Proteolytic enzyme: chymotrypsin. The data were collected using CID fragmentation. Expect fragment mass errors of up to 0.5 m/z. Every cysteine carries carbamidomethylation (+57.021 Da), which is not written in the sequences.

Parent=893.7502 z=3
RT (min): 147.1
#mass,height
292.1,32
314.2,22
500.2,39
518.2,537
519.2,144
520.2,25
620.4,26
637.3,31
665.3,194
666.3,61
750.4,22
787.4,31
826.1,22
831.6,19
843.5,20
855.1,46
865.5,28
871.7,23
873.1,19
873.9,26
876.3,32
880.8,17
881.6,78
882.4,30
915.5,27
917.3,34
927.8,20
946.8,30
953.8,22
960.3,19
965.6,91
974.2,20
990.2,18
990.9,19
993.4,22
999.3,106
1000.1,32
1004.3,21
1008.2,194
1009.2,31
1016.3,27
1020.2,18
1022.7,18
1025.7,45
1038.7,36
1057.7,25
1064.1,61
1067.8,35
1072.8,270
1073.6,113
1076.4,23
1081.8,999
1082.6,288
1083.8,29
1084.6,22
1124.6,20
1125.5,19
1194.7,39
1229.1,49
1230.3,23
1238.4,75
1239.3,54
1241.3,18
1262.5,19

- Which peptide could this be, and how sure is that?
  SNLDEDIIAEENIVSRSEFPESW (0.99)

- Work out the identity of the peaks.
  292.1 is y2 | 518.2 is y4 | 665.3 is y5 | 1124.6 is y9 | 855.1 is y14^2 | 787.4 is b7 | 1008.2 is b18^2 | 1081.8 is b19^2 | 1194.7 is b21^2 | 500.2 is y4-18 | 999.3 is b18-18^2 or b18-17^2 | 1072.8 is b19-18^2 or b19-17^2 | 519.2 is y4+i | 666.3 is y5+i

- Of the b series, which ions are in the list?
  b7, b18, b19 and b21.

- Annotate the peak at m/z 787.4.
  m/z 787.4, ion b7, the first 7 residues (SNLDEDI), charge 1+.